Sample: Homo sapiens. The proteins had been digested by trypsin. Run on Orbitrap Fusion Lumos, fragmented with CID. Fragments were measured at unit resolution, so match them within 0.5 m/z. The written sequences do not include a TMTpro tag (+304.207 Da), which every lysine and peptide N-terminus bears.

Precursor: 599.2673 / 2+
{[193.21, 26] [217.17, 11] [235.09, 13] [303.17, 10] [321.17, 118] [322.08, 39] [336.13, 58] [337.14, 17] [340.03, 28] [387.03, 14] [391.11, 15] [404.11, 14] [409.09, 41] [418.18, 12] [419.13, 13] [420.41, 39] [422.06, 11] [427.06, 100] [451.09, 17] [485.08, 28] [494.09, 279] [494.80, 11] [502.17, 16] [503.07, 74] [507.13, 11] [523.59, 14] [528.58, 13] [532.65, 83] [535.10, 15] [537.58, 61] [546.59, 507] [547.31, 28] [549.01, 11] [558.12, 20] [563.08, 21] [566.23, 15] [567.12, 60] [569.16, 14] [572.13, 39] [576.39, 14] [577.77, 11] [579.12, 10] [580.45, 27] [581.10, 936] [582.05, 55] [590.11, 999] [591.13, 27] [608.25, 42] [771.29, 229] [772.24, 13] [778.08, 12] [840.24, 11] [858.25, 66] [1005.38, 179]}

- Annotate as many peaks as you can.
  340.03: y3+ | 427.06: y4+ | 590.11: y5+ | 608.25: b3+ | 771.29: b4+ | 858.25: b5+ | 1005.38: b6+ | 409.09: y4-H2O+ | 572.13: y5-H2O+ | 591.13: y5+ isotope | 772.24: b4+ isotope

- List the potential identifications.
  DSTYSM[+15.9949]SS
Posterior probability: 99%

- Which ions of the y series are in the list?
  y3, y4 and y5.

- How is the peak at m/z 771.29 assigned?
  The ion b4+ gives the peak at m/z 771.29; it corresponds to the first 4 residues (DSTY), charge 1+.